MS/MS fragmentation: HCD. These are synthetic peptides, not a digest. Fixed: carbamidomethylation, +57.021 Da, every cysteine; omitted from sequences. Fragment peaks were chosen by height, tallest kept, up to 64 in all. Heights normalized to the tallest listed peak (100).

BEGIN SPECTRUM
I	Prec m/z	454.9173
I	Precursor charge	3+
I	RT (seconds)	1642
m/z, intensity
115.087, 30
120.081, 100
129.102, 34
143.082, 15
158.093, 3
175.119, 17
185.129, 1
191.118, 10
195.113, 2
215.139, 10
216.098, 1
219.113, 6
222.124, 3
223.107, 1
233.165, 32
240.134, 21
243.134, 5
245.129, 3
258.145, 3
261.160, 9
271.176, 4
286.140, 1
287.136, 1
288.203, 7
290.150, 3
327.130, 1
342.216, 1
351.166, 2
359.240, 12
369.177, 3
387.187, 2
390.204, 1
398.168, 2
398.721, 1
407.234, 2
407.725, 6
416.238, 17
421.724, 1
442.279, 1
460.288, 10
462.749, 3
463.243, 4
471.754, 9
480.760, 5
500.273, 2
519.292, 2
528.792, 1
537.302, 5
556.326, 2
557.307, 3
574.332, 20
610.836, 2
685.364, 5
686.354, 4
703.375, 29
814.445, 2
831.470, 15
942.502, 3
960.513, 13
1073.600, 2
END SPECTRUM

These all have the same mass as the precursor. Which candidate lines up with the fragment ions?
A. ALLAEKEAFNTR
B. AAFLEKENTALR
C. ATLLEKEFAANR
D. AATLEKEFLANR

The answer is AAFLEKENTALR, option B. Series b and y, matched ions: 4 for A, 15 for B, 1 for C and 3 for D.

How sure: 0.99
Identified fragments:
115.09  a2
120.08  immonium F
143.08  b2
158.09  y1-17
175.12  y1
185.13  AL internal
191.12  AF-28 internal
215.14  LE-28 internal
216.10  NT internal
219.11  AF internal
233.17  FL-28 internal
240.13  EK-18 internal
243.13  LE internal
258.15  EK internal
261.16  FL internal
271.18  y2-17
287.14  NTA internal
288.20  y2
290.15  b3
342.22  y3-17
359.24  y3
369.18  EKE-18 internal
387.19  EKE internal
390.20  FLE internal
407.23  y7-18^2
407.73  y7-17^2
416.24  y7^2
442.28  y4-18
460.29  y4
471.75  y8-18^2
480.76  y8^2
500.27  LEKE internal
528.79  y9-17^2
537.30  y9^2
556.33  y5-18
557.31  y5-17
574.33  y5
610.84  y10^2
685.36  y6-18
686.35  y6-17
703.38  y6
814.45  y7-17
831.47  y7
942.50  y8-18
960.51  y8
1073.60  y9